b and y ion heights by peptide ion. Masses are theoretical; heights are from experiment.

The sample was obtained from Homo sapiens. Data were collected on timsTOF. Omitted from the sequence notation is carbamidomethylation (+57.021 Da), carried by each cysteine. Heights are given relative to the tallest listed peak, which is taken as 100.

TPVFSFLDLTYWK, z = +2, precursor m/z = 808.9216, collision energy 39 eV
298.176	46	b3
333.192	100	y2
445.245	30	b4
496.255	49	y3
532.277	39	b5
597.303	41	y4
679.345	55	b6
710.387	41	y5
825.414	40	y6
907.456	25	b8
938.498	64	y7
1172.599	18	y9
1319.667	51	y10
1418.735	26	y11

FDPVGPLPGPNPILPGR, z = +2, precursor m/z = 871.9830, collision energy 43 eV
263.103	50	b2
329.193	79	y3
360.155	74	b3
442.277	86	y4
459.224	68	b4
516.245	48	b5
613.298	37	b6
652.414	52	y6
726.382	99	b7
863.510	98	y8
920.531	15	y9
1017.584	100	y10
1130.668	79	y11
1227.721	37	y12
1284.742	9	y13
1414.773	33	b14

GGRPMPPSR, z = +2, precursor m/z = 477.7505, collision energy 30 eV
262.151	100	y2
359.204	56	y3
456.257	42	y4
587.297	51	y5
596.297	42	b6
780.382	47	b8
840.451	46	y7

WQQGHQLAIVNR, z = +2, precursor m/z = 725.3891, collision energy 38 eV
289.162	37	y2
315.145	58	b2
388.230	54	y3
500.225	72	b4
501.314	83	y4
572.352	57	y5
637.284	100	b5
685.436	68	y6
765.343	41	b6
813.494	23	y7
878.427	18	b7
950.553	51	y8
1007.574	17	y9
1062.548	20	b9
1135.633	43	y10

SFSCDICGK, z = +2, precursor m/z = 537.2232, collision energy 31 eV
235.108	39	b2
322.140	20	b3
364.165	52	y3
477.249	55	y4
482.170	17	b4
592.276	100	y5
597.197	24	b5
752.307	40	y6
839.339	74	y7
986.407	11	y8

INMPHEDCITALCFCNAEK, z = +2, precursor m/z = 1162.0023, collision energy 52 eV
593.286	10	b5
621.266	39	y5
722.329	65	b6
837.356	28	b7
928.365	100	y7
997.387	66	b8
1041.449	37	y8
1112.486	39	y9
1211.518	67	b10

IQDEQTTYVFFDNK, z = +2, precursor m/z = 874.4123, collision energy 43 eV
242.150	61	b2
357.177	100	b3
376.183	47	y3
486.219	61	b4
523.251	54	y4
614.278	38	b5
670.320	83	y5
715.326	54	b6
769.388	42	y6
932.451	54	y7
979.437	60	b8
1033.499	45	y8
1134.547	41	y9
1262.605	39	y10
1506.675	46	y12

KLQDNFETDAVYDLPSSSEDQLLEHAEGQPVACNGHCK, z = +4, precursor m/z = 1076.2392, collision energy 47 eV
307.143	68	y2
444.202	81	y3
485.272	66	b4
488.740	48	b8(2+)
501.224	58	y4
546.254	64	b9(2+)
581.772	65	b10(2+)
631.307	89	b11(2+)
712.838	68	b12(2+)
746.383	78	b6
770.352	100	b13(2+)
875.420	37	b15(2+)
875.426	35	b7
962.452	20	b17(2+)
976.473	35	b8
1091.500	59	b9
1146.510	19	y20(2+)
1162.537	61	b10
1261.606	60	b11

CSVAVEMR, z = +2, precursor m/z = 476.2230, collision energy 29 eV
248.070	100	b2
306.159	8	y2
347.138	43	b3
418.175	33	b4
435.202	48	y3
534.270	89	y4
605.308	67	y5
704.376	35	y6
791.408	72	y7

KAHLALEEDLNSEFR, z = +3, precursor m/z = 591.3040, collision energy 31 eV
451.230	100	y3
504.261	64	b9(2+)
538.262	56	y4
560.803	64	b10(2+)
634.404	29	b6
652.305	49	y5
763.446	36	b7
880.416	9	y7
1007.516	54	b9